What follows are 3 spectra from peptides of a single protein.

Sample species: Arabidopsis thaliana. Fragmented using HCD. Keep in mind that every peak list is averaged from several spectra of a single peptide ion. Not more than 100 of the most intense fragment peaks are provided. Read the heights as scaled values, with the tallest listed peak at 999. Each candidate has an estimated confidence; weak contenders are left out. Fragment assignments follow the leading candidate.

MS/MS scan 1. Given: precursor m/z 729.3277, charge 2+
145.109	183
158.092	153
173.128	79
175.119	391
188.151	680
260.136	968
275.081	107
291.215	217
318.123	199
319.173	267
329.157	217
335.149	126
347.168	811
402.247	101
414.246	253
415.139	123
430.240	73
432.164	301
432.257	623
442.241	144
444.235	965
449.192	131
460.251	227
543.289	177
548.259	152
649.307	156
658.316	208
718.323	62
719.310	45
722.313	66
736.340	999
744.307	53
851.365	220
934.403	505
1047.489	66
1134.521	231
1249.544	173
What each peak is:
y1 +R: 175.119
y2 +C[+57.0215]: 335.149
y3 +N: 449.192
y4 +V: 548.259
y5 +T: 649.307
y6 +S: 736.340
y7 +D: 851.365
b1 +[+144.1021]-D: 260.136
b2 +S: 347.168
b3 +I: 460.251
b5 +M[+15.9949]D: 722.313
y1-NH3: 158.092
y2-NH3: 318.123
y3-NH3: 432.164
y6-H2O: 718.323
y6-NH3: 719.310
y8-CH4SO: 934.403
y9-CH4SO: 1047.489
y10-CH4SO: 1134.521
b2-H2O: 329.157
b3-H2O: 442.241
b4-CH4SO: 543.289
b5-CH4SO: 658.316
a2: 319.173
a3: 432.257
internal NC[+57.0215]: 275.081
whole tag: 145.109
Proposed peptide: [+144.1021]-DSIM[+15.9949]DSTVNC[+57.0215]R, probability 99%

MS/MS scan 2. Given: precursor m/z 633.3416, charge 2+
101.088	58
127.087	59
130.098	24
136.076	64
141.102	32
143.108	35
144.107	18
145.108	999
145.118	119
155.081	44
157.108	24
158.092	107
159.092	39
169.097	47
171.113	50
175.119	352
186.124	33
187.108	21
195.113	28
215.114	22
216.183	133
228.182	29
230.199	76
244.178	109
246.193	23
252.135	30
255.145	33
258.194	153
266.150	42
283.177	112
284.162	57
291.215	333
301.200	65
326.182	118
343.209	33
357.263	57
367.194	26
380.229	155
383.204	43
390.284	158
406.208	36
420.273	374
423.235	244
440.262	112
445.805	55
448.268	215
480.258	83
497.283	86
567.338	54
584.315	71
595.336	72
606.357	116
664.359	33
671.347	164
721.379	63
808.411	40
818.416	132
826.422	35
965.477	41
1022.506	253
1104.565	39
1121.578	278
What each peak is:
y1 +R: 175.119
y3 +PA: 343.209
y4 +P: 440.262
y5 +G: 497.283
y6 +S: 584.315
y7 +S: 671.347
y8 +F: 818.416
y9 +F: 965.477
y10 +G: 1022.506
b1 +[+144.1021]-V: 244.178
b2 +G: 301.200
b3 +F: 448.268
b4 +F: 595.336
b7 +SSG: 826.422
y1-H2O: 157.108
y1-NH3: 158.092
y3-NH3: 326.182
y4-NH3: 423.235
y5-NH3: 480.258
b5-H2O: 664.359
b7-H2O: 808.411
a1: 216.183
a3: 420.273
a4: 567.338
internal GP-CO: 127.087
internal PA-CO: 141.102
internal GP: 155.081
internal PA: 169.097
internal PP: 195.113
internal GPP: 252.135
internal PPA: 266.150
whole tag: 145.108
Proposed peptide: [+144.1021]-VGFFSSGPPAR, probability 99%

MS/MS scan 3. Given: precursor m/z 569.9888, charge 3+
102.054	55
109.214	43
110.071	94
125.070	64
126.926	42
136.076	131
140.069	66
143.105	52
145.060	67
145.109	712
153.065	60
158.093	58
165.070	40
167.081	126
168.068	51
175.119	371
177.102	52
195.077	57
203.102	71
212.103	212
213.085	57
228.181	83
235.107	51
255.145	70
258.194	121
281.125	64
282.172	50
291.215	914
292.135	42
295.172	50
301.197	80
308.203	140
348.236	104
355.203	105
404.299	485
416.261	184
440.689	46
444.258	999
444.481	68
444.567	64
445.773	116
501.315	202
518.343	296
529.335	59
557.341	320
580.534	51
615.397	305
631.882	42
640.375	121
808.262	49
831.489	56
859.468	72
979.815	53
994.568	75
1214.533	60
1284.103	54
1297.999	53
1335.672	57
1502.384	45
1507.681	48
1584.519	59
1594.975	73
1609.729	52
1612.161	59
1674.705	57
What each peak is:
y1 +K[+144.1021]: 291.215
y2 +L: 404.299
y3 +N: 518.343
y4 +P: 615.397
y4^2+: 308.203
b1 +[+144.1021]-I: 258.194
b3 +GE: 444.258
b4 +I: 557.341
b8: 859.468
y3-NH3: 501.315
y6-H2O: 831.489
b5-H2O: 640.375
a3: 416.261
internal SG: 145.060
internal PN: 212.103
internal FS: 235.107
immonium E: 102.054
whole tag: 145.109
Proposed peptide: [+144.1021]-IGEITSGGFSPNLK[+144.1021], probability 99%

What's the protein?
Aminomethyltransferase, mitochondrial (GDCST, O65396).

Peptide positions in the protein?
DSIMDSTVNCR (66-76), VGFFSSGPPAR (326-336), IGEITSGGFSPNLK (349-362).

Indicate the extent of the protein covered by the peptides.
covered=36; length=408 residues; coverage=9%